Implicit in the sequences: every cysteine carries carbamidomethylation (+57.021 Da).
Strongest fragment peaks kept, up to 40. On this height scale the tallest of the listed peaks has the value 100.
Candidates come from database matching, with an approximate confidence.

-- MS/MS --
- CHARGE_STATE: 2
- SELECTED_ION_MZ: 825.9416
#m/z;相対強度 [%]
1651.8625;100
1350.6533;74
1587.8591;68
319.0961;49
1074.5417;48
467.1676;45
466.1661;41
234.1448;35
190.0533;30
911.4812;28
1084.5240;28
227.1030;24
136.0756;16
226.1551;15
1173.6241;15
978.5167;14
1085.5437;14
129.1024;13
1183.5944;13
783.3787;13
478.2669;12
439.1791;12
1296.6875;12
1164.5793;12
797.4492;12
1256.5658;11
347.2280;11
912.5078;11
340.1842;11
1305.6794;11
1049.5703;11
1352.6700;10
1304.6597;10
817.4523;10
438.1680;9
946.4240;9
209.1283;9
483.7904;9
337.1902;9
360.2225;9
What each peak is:
129.1024	y1-H2O
136.0756	imm(Y)
209.1283	b2-NH3
226.1551	b2
234.1448	y2
337.1902	b3-H2O
340.1842	internal PEI
347.2280	y3
478.2669	y4
911.4812	b9
1074.5417	b10
1084.5240	y10
1173.6241	b11
1183.5944	y11
1296.6875	y12
1304.6597	b12
Candidate sequences:
1. KPEIVSDAAYVMLSK, secure, 99%
Mods: none
Intensity explained: 32%
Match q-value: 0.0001
Taxon: Trichoplusia ni
Precursor neutral mass: 1649.869 Da
Order taken from the database: K1-P2, S6-A9, S14-K15

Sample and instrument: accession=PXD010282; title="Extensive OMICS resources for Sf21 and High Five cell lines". The study's record names Spodoptera frugiperda and Trichoplusia ni. Sample conditions: strain: High Five; material: cells; extract: tryptic peptides, high pH reversed-phase prefractionated; method: MaxQuant Andromeda peak list, HCD FTMS. The proteins underwent trypsin digestion. Fragment m/z values are singly charged equivalents where a charge could be assigned, and as recorded otherwise.